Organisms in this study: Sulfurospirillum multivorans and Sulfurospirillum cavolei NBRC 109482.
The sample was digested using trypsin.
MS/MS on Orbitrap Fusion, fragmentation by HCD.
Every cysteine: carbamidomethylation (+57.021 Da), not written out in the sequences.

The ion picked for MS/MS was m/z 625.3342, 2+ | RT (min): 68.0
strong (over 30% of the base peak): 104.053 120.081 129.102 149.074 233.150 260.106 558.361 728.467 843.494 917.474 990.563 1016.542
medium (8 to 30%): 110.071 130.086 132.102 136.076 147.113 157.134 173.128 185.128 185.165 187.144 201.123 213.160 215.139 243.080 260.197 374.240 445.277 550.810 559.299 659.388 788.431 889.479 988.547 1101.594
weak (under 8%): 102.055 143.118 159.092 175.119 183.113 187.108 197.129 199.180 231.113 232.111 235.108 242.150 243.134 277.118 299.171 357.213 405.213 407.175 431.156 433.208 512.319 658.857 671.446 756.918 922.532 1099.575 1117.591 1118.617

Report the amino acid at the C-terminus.
Lysine, i.e. K.

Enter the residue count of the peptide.
It has 11 residues.

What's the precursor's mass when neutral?
Neutral mass = 2 × (m/z − 1.00728) = 1248.654 Da.

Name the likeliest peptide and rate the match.
MQFN[Deamidated]GILANLK
Probability correct: 0.99

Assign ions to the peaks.
104.05	imm. M
120.08	imm. F
129.10	y1-H2O
130.09	y1-NH3
147.11	y1
157.13	internal LA-CO
185.13	internal LA
232.11	a2
243.08	b2-NH3
260.11	b2
260.20	y2
299.17	internal LAN
357.21	y3-NH3
374.24	y3
407.18	b3
433.21	internal FN[Deamidated]GI
445.28	y4
558.36	y5
671.45	y6
728.47	y7
843.49	y8
990.56	y9
1101.59	y10-NH3
1118.62	y10

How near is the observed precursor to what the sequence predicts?
Computed m/z 625.3341, giving +0.2 ppm error.